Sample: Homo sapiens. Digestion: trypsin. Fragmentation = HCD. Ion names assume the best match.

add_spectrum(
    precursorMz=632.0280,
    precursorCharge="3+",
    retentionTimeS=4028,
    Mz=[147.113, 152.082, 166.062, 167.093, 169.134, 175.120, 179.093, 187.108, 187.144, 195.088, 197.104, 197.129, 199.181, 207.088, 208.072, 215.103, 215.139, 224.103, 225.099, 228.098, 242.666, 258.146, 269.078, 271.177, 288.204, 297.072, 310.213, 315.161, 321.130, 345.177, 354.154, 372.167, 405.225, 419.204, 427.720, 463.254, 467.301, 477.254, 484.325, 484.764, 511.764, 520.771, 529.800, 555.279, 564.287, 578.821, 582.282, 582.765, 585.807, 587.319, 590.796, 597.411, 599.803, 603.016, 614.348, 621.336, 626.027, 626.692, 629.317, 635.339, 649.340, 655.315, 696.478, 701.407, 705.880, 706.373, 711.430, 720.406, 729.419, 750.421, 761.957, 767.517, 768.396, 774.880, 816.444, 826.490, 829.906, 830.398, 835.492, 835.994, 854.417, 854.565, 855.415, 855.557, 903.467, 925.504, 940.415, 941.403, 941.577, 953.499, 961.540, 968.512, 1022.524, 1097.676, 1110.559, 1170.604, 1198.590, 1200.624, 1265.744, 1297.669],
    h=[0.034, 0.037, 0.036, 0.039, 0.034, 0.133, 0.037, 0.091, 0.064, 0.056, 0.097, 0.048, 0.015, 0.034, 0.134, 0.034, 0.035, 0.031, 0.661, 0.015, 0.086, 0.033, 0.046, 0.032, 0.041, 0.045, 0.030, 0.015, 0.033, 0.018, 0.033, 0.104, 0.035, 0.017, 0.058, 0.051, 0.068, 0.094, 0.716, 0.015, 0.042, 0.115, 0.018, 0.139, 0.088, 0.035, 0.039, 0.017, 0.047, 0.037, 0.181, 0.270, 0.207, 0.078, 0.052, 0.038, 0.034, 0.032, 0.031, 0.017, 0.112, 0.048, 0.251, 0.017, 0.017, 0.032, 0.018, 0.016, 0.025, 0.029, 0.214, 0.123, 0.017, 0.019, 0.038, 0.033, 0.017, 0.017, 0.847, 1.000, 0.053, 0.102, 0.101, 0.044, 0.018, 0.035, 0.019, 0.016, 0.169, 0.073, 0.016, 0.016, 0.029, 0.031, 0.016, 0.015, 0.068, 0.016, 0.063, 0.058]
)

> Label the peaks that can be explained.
{"175.120": "y1", "288.204": "y2", "484.325": "y4", "242.666": "y4(2+)", "597.411": "y5", "696.478": "y6", "767.517": "y7", "941.577": "y9", "1097.676": "y11", "711.430": "y14(2+)", "761.957": "y15(2+)", "835.492": "y16(2+)", "603.016": "y17(3+)", "225.099": "b2", "372.167": "b3", "629.317": "b5", "315.161": "b5(2+)", "427.720": "b8(2+)", "953.499": "b9", "477.254": "b9(2+)", "520.771": "b10(2+)", "564.287": "b11(2+)", "1198.590": "b12", "599.803": "b12(2+)", "1297.669": "b13", "649.340": "b13(2+)", "705.880": "b14(2+)", "271.177": "y2-NH3", "467.301": "y4-NH3", "826.490": "y16-H2O(2+)", "207.088": "b2-H2O", "354.154": "b3-H2O", "419.204": "b8-NH3(2+)", "1022.524": "b10-H2O", "511.764": "b10-H2O(2+)", "555.279": "b11-H2O(2+)", "590.796": "b12-H2O(2+)", "197.104": "a2", "925.504": "a9", "1170.604": "a12", "626.027": "precursor-H2O(3+)", "169.134": "int PV-CO", "187.108": "int VS", "197.129": "int PV", "258.146": "int SAV", "310.213": "int VIP", "345.177": "int VSSA", "405.225": "int FTR", "835.994": "y16(2+) 13C"}

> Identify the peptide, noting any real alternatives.
SHFTRPAGVSSAVIPVLR - 99%